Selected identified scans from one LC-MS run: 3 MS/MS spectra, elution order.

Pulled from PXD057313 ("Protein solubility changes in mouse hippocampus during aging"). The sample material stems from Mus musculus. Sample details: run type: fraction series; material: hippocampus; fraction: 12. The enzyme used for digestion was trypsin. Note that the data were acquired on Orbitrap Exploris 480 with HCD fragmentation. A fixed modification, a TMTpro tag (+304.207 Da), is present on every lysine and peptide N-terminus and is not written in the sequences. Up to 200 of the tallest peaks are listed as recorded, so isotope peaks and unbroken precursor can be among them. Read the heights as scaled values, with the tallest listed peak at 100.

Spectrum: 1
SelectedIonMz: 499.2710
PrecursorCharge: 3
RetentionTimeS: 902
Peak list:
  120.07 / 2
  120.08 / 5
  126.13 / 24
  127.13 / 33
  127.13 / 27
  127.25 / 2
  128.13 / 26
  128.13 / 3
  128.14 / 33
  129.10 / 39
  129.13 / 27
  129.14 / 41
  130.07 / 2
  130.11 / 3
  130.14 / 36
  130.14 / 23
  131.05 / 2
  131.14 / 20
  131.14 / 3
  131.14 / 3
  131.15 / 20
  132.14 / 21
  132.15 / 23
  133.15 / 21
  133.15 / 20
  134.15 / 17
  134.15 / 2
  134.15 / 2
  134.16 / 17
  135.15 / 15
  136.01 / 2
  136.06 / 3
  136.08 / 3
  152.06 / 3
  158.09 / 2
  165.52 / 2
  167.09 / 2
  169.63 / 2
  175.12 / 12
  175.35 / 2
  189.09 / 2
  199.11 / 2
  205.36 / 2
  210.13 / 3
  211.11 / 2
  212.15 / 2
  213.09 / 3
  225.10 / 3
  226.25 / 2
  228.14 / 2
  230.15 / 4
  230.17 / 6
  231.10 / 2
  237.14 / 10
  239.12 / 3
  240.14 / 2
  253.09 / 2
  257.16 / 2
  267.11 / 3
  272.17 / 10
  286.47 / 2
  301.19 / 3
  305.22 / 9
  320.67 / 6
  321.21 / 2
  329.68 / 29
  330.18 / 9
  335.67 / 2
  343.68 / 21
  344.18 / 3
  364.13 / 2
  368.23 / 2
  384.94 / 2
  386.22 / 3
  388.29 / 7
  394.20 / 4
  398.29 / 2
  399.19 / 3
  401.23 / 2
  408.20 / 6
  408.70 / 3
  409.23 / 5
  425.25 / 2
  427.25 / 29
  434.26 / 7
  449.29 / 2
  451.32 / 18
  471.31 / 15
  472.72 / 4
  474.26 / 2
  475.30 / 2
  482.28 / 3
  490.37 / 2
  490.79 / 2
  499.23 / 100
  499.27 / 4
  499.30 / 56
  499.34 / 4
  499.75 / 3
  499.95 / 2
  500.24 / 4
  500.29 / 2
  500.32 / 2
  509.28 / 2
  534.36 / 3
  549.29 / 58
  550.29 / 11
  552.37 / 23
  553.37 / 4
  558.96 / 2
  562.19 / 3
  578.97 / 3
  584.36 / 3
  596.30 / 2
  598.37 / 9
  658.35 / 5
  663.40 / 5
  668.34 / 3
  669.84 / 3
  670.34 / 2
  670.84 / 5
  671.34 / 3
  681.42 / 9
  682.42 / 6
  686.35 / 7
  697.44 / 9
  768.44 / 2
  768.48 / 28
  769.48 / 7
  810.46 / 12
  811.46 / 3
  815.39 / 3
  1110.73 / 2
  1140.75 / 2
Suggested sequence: EDHEETK (confidence 99%)
Modifications: only the fixed ones; Molecular formula: C51[13C]14H104N12[15N]4O23; Monoisotopic mass: 1494.7811 Da; Bonds covered: 6 of 6; Source protein: Sodium-dependent phosphate transporter 1 (Slc20a1, Q61609); Protein positions: 284-290
Explained peaks:
m/z 126.13: tag reporter
m/z 127.13: tag reporter
m/z 127.13: tag reporter
m/z 128.13: tag reporter
m/z 128.13: tag reporter
m/z 128.14: tag reporter
m/z 129.13: tag reporter
m/z 129.14: tag reporter
m/z 130.14: tag reporter
m/z 130.14: tag reporter
m/z 131.14: tag reporter
m/z 131.14: tag reporter
m/z 131.14: tag reporter
m/z 131.15: tag reporter
m/z 132.14: tag reporter
m/z 132.15: tag reporter
m/z 133.15: tag reporter
m/z 133.15: tag reporter
m/z 134.15: tag reporter
m/z 134.15: tag reporter
m/z 134.15: tag reporter
m/z 134.16: tag reporter
m/z 135.15: tag reporter
m/z 305.22: whole tag
m/z 343.68: b3^2+
m/z 344.18: b3^2+ iso1
m/z 399.19: b4-18^2+
m/z 408.20: b4^2+
m/z 408.70: b4^2+ iso1
m/z 434.26: b1
m/z 451.32: y1
m/z 472.72: b5^2+
m/z 474.26: y5^2+
m/z 499.27: prec^3+
m/z 534.36: y2-18
m/z 549.29: b2
m/z 550.29: b2 iso1
m/z 552.37: y2
m/z 553.37: y2 iso1
m/z 658.35: a3
m/z 663.40: y3-18
m/z 668.34: b3-18
m/z 681.42: y3
m/z 682.42: y3 iso1
m/z 686.35: b3
m/z 810.46: y4
m/z 811.46: y4 iso1
m/z 815.39: b4

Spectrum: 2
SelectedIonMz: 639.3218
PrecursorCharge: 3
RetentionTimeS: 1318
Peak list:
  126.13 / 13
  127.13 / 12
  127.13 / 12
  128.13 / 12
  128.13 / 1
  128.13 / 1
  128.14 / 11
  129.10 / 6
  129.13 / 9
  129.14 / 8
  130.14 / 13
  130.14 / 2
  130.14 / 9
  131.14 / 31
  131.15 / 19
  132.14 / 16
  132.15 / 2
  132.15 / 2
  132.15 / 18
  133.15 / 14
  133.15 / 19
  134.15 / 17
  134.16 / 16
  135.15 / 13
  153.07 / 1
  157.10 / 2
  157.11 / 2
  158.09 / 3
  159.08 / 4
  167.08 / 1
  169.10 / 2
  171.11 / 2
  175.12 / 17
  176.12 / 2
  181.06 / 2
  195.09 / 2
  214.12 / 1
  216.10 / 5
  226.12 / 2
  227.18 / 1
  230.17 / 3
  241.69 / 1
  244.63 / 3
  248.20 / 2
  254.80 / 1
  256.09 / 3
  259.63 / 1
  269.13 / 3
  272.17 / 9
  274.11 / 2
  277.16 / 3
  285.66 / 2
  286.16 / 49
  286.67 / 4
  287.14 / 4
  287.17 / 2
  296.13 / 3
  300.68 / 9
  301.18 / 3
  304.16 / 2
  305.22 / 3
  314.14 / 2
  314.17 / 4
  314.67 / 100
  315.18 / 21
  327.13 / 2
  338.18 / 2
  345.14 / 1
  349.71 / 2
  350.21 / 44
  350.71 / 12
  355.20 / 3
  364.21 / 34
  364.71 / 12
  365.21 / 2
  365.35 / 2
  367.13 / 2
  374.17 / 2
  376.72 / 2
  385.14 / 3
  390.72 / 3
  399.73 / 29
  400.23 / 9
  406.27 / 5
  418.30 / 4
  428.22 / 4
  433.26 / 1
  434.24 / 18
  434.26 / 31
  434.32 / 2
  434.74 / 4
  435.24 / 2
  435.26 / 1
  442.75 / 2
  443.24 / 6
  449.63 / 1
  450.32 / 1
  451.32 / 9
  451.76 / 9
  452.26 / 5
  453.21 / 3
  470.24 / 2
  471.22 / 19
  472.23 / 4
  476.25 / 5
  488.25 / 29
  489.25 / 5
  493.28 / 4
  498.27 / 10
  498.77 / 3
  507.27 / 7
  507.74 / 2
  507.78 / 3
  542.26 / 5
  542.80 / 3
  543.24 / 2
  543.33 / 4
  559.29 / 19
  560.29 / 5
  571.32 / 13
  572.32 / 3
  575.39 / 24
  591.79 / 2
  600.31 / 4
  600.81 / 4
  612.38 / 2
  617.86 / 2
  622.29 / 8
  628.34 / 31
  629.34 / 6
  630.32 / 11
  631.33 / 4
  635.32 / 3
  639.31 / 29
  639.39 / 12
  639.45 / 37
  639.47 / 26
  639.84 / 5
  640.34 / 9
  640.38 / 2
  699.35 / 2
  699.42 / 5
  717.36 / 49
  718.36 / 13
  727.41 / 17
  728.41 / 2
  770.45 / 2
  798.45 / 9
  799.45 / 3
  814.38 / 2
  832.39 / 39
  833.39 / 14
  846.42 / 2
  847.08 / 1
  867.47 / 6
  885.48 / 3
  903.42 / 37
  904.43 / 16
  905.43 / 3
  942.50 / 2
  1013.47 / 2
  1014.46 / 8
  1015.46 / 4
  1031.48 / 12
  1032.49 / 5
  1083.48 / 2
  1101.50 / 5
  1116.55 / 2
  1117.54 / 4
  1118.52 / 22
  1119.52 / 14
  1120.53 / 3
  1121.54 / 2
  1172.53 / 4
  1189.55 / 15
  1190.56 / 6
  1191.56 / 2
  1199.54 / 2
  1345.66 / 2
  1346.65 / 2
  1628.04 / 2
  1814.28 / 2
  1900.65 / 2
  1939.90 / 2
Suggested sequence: EHGVASQADSAAPSER (confidence 99%)
Modifications: only the fixed ones; Molecular formula: C72[13C]7H127N23[15N]2O30; Monoisotopic mass: 1914.9356 Da; Bonds covered: 14 of 15; Source protein: DnaJ homolog subfamily C member 2 (Dnajc2, P54103); Protein positions: 528-543
Explained peaks:
m/z 126.13: tag reporter
m/z 127.13: tag reporter
m/z 127.13: tag reporter
m/z 128.13: tag reporter
m/z 128.13: tag reporter
m/z 128.13: tag reporter
m/z 128.14: tag reporter
m/z 129.10: GV-28 internal
m/z 129.13: tag reporter
m/z 129.14: tag reporter
m/z 130.14: tag reporter
m/z 130.14: tag reporter
m/z 130.14: tag reporter
m/z 131.14: tag reporter
m/z 131.15: tag reporter
m/z 132.14: tag reporter
m/z 132.15: tag reporter
m/z 132.15: tag reporter
m/z 132.15: tag reporter
m/z 133.15: tag reporter
m/z 133.15: tag reporter
m/z 134.15: tag reporter
m/z 134.16: tag reporter
m/z 135.15: tag reporter
m/z 157.10: GV internal
m/z 157.11: y1-18
m/z 158.09: y1-17
m/z 159.08: AS internal
m/z 169.10: AP internal
m/z 171.11: VA internal
m/z 175.12: y1
m/z 176.12: y1 iso1
m/z 195.09: HG internal
m/z 216.10: SQ internal
m/z 244.63: y4^2+
m/z 256.09: ADS-18 internal
m/z 274.11: ADS internal
m/z 277.16: b2-18^2+
m/z 286.16: b2^2+
m/z 286.67: b2^2+ iso1
m/z 287.14: y2-17
m/z 287.17: b2^2+ iso2
m/z 296.13: PSE-18 internal
m/z 304.16: y2
m/z 305.22: whole tag
m/z 314.14: PSE internal
m/z 314.67: b3^2+
m/z 315.18: b3^2+ iso1
m/z 345.14: ADSA internal
m/z 355.20: b4-18^2+
m/z 364.21: b4^2+
m/z 364.71: b4^2+ iso1
m/z 365.21: b4^2+ iso2
m/z 374.17: y3-17
m/z 390.72: b5-18^2+
m/z 399.73: b5^2+
m/z 400.23: b5^2+ iso1
m/z 406.27: a1
m/z 434.24: b6-18^2+
m/z 434.26: b1
m/z 434.74: b6-18^2+ iso1
m/z 435.24: b6-18^2+ iso2
m/z 443.24: b6^2+
m/z 470.24: y4-18
m/z 471.22: y4-17
m/z 472.23: y4-17 iso1
m/z 488.25: y4
m/z 489.25: y4 iso1
m/z 498.27: b7-18^2+
m/z 498.77: b7-18^2+ iso1
m/z 507.27: b7^2+
m/z 507.78: b7^2+ iso1
m/z 542.26: y5-17
m/z 542.80: b8^2+
m/z 543.33: a2
m/z 559.29: y5
m/z 560.29: y5 iso1
m/z 571.32: b2
m/z 572.32: b2 iso1
m/z 591.79: b9-17^2+
m/z 600.31: b9^2+
m/z 600.81: b9^2+ iso1
m/z 628.34: b3
m/z 629.34: b3 iso1
m/z 630.32: y6
m/z 631.33: y6 iso1
m/z 699.35: y7-18
m/z 699.42: a4
m/z 717.36: y7
m/z 718.36: y7 iso1
m/z 727.41: b4
m/z 728.41: b4 iso1
m/z 770.45: a5
m/z 798.45: b5
m/z 799.45: b5 iso1
m/z 814.38: y8-18
m/z 832.39: y8
m/z 833.39: y8 iso1
m/z 867.47: b6-18
m/z 885.48: b6
m/z 903.42: y9
m/z 904.43: y9 iso1
m/z 905.43: y9 iso2
m/z 1013.47: y10-18
m/z 1014.46: y10-17
m/z 1015.46: y10-17 iso1
m/z 1031.48: y10
m/z 1032.49: y10 iso1
m/z 1118.52: y11
m/z 1119.52: y11 iso1
m/z 1120.53: y11 iso2
m/z 1121.54: y11 iso3
m/z 1172.53: y12-17
m/z 1189.55: y12
m/z 1190.56: y12 iso1
m/z 1191.56: y12 iso2
m/z 1345.66: y14
m/z 1346.65: y14 iso1

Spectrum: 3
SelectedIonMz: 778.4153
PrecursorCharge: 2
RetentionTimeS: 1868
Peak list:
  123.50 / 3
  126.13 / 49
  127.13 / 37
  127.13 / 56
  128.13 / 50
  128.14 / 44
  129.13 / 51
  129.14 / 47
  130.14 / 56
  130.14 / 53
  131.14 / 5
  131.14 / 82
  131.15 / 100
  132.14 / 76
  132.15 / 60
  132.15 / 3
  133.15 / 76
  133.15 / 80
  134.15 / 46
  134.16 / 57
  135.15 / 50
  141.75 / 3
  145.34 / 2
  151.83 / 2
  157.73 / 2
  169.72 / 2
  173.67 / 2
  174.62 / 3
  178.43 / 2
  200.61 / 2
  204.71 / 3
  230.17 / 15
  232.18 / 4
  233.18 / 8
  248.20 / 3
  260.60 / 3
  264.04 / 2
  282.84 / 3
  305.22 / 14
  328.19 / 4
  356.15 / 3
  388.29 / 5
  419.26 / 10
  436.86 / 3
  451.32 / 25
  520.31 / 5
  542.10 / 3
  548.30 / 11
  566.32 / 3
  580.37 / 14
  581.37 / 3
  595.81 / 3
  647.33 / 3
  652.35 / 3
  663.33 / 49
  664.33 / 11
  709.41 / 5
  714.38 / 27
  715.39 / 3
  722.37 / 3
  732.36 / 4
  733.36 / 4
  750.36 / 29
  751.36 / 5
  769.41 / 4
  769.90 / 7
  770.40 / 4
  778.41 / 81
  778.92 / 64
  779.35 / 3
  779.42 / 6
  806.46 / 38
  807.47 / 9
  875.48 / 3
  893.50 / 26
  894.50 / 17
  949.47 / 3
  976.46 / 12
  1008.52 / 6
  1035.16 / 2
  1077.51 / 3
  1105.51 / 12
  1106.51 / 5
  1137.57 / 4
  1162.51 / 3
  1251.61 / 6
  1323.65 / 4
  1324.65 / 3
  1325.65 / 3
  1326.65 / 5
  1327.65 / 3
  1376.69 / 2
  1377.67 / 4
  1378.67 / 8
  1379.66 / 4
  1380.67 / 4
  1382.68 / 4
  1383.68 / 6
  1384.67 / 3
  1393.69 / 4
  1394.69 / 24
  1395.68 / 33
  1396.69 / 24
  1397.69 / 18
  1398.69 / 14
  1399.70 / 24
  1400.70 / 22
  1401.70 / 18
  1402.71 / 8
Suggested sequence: NEDSPEEK (confidence 99%)
Modifications: only the fixed ones; Molecular formula: C53[13C]14H108N12[15N]4O25; Monoisotopic mass: 1554.8023 Da; Bonds covered: 7 of 7; Source protein: Intraflagellar transport protein 88 homolog (Ift88, Q61371); Protein positions: 129-136
Explained peaks:
m/z 126.13: tag reporter
m/z 127.13: tag reporter
m/z 127.13: tag reporter
m/z 128.13: tag reporter
m/z 128.14: tag reporter
m/z 129.13: tag reporter
m/z 129.14: tag reporter
m/z 130.14: tag reporter
m/z 130.14: tag reporter
m/z 131.14: tag reporter
m/z 131.14: tag reporter
m/z 131.15: tag reporter
m/z 132.14: tag reporter
m/z 132.15: tag reporter
m/z 132.15: tag reporter
m/z 133.15: tag reporter
m/z 133.15: tag reporter
m/z 134.15: tag reporter
m/z 134.16: tag reporter
m/z 135.15: tag reporter
m/z 305.22: whole tag
m/z 356.15: PEE internal
m/z 419.26: b1
m/z 451.32: y1
m/z 520.31: a2
m/z 548.30: b2
m/z 580.37: y2
m/z 581.37: y2 iso1
m/z 663.33: b3
m/z 664.33: b3 iso1
m/z 709.41: y3
m/z 722.37: a4
m/z 732.36: b4-18
m/z 733.36: b4-18 iso1
m/z 750.36: b4
m/z 751.36: b4 iso1
m/z 769.41: prec-18^2+
m/z 769.90: prec-17^2+
m/z 778.41: prec^2+
m/z 778.92: prec^2+ iso1
m/z 779.42: prec^2+ iso2
m/z 806.46: y4
m/z 807.47: y4 iso1
m/z 875.48: y5-18
m/z 893.50: y5
m/z 894.50: y5 iso1
m/z 976.46: b6
m/z 1008.52: y6
m/z 1077.51: a7
m/z 1105.51: b7
m/z 1106.51: b7 iso1
m/z 1137.57: y7